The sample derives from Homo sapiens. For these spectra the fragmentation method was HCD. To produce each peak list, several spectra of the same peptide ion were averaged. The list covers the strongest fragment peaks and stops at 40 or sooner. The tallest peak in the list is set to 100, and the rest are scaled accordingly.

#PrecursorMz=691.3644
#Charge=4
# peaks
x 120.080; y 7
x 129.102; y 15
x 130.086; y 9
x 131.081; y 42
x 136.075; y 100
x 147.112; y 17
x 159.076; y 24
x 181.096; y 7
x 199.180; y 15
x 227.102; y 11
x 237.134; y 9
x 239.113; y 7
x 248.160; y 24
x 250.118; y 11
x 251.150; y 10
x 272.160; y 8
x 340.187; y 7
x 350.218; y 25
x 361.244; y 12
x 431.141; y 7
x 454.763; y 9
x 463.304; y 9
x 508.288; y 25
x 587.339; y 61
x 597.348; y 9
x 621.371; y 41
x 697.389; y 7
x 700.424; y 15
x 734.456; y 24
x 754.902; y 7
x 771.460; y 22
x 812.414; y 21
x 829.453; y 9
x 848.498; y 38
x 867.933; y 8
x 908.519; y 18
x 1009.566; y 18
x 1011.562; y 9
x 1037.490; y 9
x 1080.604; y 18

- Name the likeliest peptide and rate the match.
  SAIVHLINYQDDAELATHALPELTK
Estimated probability: 0.99

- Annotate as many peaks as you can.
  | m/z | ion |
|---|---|
| 147.11 | y1+ |
| 248.16 | y2+ |
| 361.24 | y3+ |
| 587.34 | y5+ |
| 700.42 | y6+ |
| 771.46 | y7+ |
| 908.52 | y8+ |
| 454.76 | y8++ |
| 1009.57 | y9+ |
| 1080.60 | y10+ |
| 597.35 | y11++ |
| 697.39 | y13++ |
| 754.90 | y14++ |
| 812.41 | y15++ |
| 159.08 | b2+ |
| 272.16 | b3+ |
| 508.29 | b5+ |
| 621.37 | b6+ |
| 734.46 | b7+ |
| 848.50 | b8+ |
| 1011.56 | b9+ |
| 129.10 | y1-H2O+ |
| 130.09 | y1-NH3+ |
| 237.13 | y4-NH3++ |
| 867.93 | y16-NH3++ |
| 131.08 | a2+ |
| 227.10 | internal-PE |
| 239.11 | internal-TH |
| 251.15 | internal-HL |
| 340.19 | internal-LPE |
| 350.22 | internal-IVH |
| 431.14 | internal-DDAE |
| 463.30 | internal-IVHL |
| 136.08 | imm(Y) |

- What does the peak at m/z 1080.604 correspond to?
  The ion at m/z 1080.604 is y10+, corresponding to the last 10 residues (ATHALPELTK), charge 1+.

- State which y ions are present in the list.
  y1, y2, y3, y5, y6, y7, y8, y9, y10, y11, y13, y14 and y15.

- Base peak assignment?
  m/z 136.075 is identified as imm(Y), representing the immonium ion of tyrosine.